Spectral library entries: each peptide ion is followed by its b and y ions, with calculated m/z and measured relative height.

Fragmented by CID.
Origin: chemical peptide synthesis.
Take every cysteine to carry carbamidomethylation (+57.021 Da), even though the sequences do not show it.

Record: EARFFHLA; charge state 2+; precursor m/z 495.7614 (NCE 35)
203.139   6% "y(2)"
340.198   3% "y(3)"
394.696   76% "b(6)++"
431.240   16% "y(7)++"
451.238   100% "b(7)++"
487.266   53% "y(4)"
634.335   2% "y(5)"
651.325   6% "b(5)"
788.384   24% "b(6)"

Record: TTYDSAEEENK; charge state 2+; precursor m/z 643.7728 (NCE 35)
203.103   9% "b(2)"
261.156   7% "y(2)"
366.166   3% "b(3)"
390.198   8% "y(3)"
403.680   2% "y(7)++"
461.193   1% "y(8)++"
481.193   14% "b(4)"
519.241   20% "y(4)"
542.725   38% "y(9)++"
568.225   7% "b(5)"
593.249   11% "y(10)++"
648.284   2% "y(5)"
719.321   18% "y(6)"
768.305   9% "b(7)"
806.353   35% "y(7)"
897.347   7% "b(8)"
921.380   38% "y(8)"
1026.390   7% "b(9)"
1084.443   100% "y(9)"
1140.433   7% "b(10)"
1185.491   2% "y(10)"

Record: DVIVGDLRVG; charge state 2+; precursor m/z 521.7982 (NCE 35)
175.108   9% "y(2)"
215.103   22% "b(2)"
328.187   53% "b(3)"
331.209   10% "y(3)"
414.751   59% "y(8)++"
427.255   52% "b(4)"
434.748   31% "b(8)++"
444.293   13% "y(4)"
464.285   10% "y(9)++"
484.277   37% "b(5)"
559.320   13% "y(5)"
599.304   5% "b(6)"
616.341   100% "y(6)"
712.388   7% "b(7)"
715.410   78% "y(7)"
828.494   23% "y(8)"
868.489   39% "b(8)"

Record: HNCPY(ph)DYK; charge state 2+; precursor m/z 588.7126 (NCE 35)
252.109   12% "b(2)"
310.176   67% "y(2)"
376.615   8% "b(5)++"
412.140   10% "b(3)"
425.203   3% "y(3)"
434.128   2% "b(6)++"
463.162   1% "y(6)++"
509.193   2% "b(4)"
520.183   6% "y(7)++"
752.222   3% "b(5)"
765.286   23% "y(5)"
867.249   100% "b(6)"
925.316   15% "y(6)"
1030.312   18% "b(7)"
1039.359   14% "y(7)"

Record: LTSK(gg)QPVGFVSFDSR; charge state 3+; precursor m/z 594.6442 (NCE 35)
175.119   2% "y(1)"
215.139   10% "b(2)"
262.151   16% "y(2)"
262.627   3% "y(4)++"
272.658   2% "b(4)++"
302.171   3% "b(3)"
306.143   1% "y(5)++"
336.687   2% "b(5)++"
355.677   8% "y(6)++"
377.178   13% "y(3)"
385.214   4% "b(6)++"
429.211   12% "y(7)++"
434.748   43% "b(7)++"
457.722   9% "y(8)++"
463.259   7% "b(8)++"
507.256   3% "y(9)++"
524.246   31% "y(4)"
536.793   37% "b(9)++"
544.309   19% "b(4)"
555.783   43% "y(10)++"
586.327   74% "b(10)++"
611.278   100% "y(5)"
619.812   21% "y(11)++"
629.843   17% "b(11)++"
672.367   30% "b(5)"
703.377   18% "b(12)++"
710.347   38% "y(6)"
740.881   12% "y(12)++"
760.891   21% "b(13)++"
769.420   14% "b(6)"
784.397   98% "y(13)++"
804.407   5% "b(14)++"
834.921   21% "y(14)++"
857.415   9% "y(7)"
868.489   12% "b(7)"
914.437   51% "y(8)"
925.510   11% "b(8)"
1013.505   2% "y(9)"
1072.579   3% "b(9)"
1110.558   2% "y(10)"
1171.647   1% "b(10)"

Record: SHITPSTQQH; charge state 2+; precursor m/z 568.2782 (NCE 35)
225.098   86% "b(2)"
312.161   4% "b(6)++"
338.182   99% "b(3)"
412.194   3% "y(3)"
439.230   67% "b(4)"
490.743   42% "b(9)++"
524.762   7% "y(9)++"
536.283   9% "b(5)"
600.274   2% "y(5)"
697.326   80% "y(6)"
798.374   100% "y(7)"
852.421   13% "b(8)"
911.458   67% "y(8)"
980.480   18% "b(9)"

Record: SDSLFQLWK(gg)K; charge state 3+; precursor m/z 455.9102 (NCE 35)
147.113   2% "y(1)"
203.066   24% "b(2)"
288.169   10% "y(3)++"
290.098   4% "b(3)"
344.711   10% "y(4)++"
389.251   15% "y(2)"
403.182   6% "b(4)"
408.740   10% "y(5)++"
482.274   69% "y(6)++"
538.816   17% "y(7)++"
550.251   16% "b(5)"
575.330   36% "y(3)"
582.332   100% "y(8)++"
610.309   1% "b(9)++"
639.846   9% "y(9)++"
678.309   12% "b(6)"
688.414   21% "y(4)"
791.393   3% "b(7)"
816.473   2% "y(5)"

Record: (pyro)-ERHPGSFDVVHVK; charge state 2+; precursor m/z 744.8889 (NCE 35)
246.181   2% "y(2)"
268.140   5% "b(2)"
383.240   7% "y(3)"
405.199   4% "b(3)"
454.704   8% "b(8)++"
482.309   3% "y(4)"
504.238   11% "b(9)++"
553.773   9% "b(10)++"
559.274   1% "b(5)"
581.377   19% "y(5)"
611.322   1% "y(11)++"
622.302   100% "b(11)++"
671.836   40% "b(12)++"
696.404   2% "y(6)"
793.374   2% "b(7)"
908.401   38% "b(8)"
930.504   1% "y(8)"
987.526   3% "y(9)"
1007.469   12% "b(9)"
1084.579   10% "y(10)"
1106.538   54% "b(10)"
1221.637   6% "y(11)"
1243.597   9% "b(11)"
1342.665   1% "b(12)"

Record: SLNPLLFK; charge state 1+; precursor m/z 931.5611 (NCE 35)
294.181   3% "y(2)"
315.166   1% "b(3)"
407.265   19% "y(3)"
412.219   4% "b(4)"
520.349   4% "y(4)"
525.303   18% "b(5)"
617.402   100% "y(5)"
638.387   37% "b(6)"
731.445   23% "y(6)"
785.456   36% "b(7)"
844.529   1% "y(7)"